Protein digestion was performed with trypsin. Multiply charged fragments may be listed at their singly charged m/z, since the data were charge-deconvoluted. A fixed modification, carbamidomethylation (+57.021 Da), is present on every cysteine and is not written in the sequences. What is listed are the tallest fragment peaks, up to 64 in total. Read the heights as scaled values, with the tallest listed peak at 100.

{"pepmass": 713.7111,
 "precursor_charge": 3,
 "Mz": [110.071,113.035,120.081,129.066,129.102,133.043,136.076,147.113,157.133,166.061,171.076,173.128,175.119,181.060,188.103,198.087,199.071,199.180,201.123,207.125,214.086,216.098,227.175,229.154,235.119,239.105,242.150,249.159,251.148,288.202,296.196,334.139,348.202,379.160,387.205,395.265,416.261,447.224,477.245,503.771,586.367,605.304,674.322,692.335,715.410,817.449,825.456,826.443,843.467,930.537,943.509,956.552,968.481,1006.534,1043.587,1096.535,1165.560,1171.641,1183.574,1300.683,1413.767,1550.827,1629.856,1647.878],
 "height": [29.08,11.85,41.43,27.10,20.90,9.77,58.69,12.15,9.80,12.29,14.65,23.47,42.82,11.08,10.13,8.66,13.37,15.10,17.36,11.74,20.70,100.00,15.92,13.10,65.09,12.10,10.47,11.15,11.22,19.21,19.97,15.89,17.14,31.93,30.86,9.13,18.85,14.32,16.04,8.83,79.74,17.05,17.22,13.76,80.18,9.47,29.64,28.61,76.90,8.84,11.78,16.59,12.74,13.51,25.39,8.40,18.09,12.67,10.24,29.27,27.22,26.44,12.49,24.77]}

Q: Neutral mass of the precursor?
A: It is 2138.111 Da, since (m/z − 1.00728) × 3 gives that value.

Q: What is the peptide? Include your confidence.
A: TNYLPHLEQSLQEGLQLR
Confidence: firm, 99%

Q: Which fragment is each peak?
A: 110.071 -> imm H, 136.076 -> imm Y, 173.128 -> internal SL-CO, 175.119 -> y1, 188.103 -> a2, 198.087 -> b2-H2O, 199.071 -> b2-NH3, 201.123 -> internal SL, 207.125 -> internal PH-CO, 216.098 -> b2, 235.119 -> internal PH, 242.150 -> internal LQ, 251.148 -> internal HL, 288.202 -> y2, 348.202 -> internal LPH, 379.160 -> b3, 416.261 -> y3, 477.245 -> internal PHLE, 586.367 -> y5, 605.304 -> internal PHLEQ, 692.335 -> internal PHLEQS, 715.410 -> y6, 825.456 -> y7-H2O, 826.443 -> y7-NH3, 843.467 -> y7, 956.552 -> y8, 968.481 -> b8, 1043.587 -> y9, 1096.535 -> b9, 1165.560 -> b10-H2O, 1171.641 -> y10, 1183.574 -> b10, 1300.683 -> y11, 1413.767 -> y12, 1550.827 -> y13, 1629.856 -> y14-H2O, 1647.878 -> y14

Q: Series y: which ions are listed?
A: y1, y2, y3, y5, y6, y7, y8, y9, y10, y11, y12, y13 and y14.

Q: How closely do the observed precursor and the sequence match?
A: theoretical_mz=713.7113; error=-0.3 ppm.

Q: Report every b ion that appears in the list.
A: b2, b3, b8, b9 and b10.

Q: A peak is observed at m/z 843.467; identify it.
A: m/z 843.467, ion y7, the last 7 residues (QEGLQLR), charge 1+.